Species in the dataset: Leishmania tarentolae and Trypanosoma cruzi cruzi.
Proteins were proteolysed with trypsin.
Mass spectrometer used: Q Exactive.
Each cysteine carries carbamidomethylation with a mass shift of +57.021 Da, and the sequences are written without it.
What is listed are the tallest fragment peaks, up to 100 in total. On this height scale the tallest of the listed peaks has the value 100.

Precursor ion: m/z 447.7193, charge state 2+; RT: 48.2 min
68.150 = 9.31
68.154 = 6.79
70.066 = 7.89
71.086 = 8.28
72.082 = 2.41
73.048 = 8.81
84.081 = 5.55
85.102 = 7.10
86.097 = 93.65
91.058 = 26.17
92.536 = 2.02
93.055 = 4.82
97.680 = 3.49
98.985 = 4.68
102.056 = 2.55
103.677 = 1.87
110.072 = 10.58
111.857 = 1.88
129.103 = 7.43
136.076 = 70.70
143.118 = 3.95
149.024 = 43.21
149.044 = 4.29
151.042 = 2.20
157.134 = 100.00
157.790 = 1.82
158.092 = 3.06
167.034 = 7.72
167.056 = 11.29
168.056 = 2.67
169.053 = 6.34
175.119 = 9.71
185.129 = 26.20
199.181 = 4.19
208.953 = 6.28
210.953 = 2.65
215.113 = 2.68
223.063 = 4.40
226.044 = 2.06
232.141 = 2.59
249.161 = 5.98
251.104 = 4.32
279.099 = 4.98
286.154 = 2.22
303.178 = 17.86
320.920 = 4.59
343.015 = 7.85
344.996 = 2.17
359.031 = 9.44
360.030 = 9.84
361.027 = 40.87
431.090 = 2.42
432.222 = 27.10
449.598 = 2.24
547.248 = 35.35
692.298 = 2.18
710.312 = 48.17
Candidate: ALYDEAGR - 99%
Modified residues: none
Formula: C38H59N11O14
Monoisotopic mass: 893.4243 Da
Matched intensity: 60%
Source protein: Enoyl-CoA hydratase/isomerase domain-containing protein (LtaPh_3633800, A0A640KUU3)
Protein positions: 1015-1022
Taxon: Leishmania tarentolae
Residues whose order the peaks leave open: A1-L2
Matched peaks: 86.10 is L/I immonium | 102.06 is E immonium | 136.08 is Y immonium | 157.13 is a2 | 158.09 is y1-NH3 | 175.12 is y1 | 185.13 is b2 | 215.11 is y2-NH3 | 232.14 is y2 | 251.10 is int. YD-CO | 279.10 is int. YD | 286.15 is y3-NH3 | 303.18 is y3 | 432.22 is y4 | 547.25 is y5 | 692.30 is y6-H2O | 710.31 is y6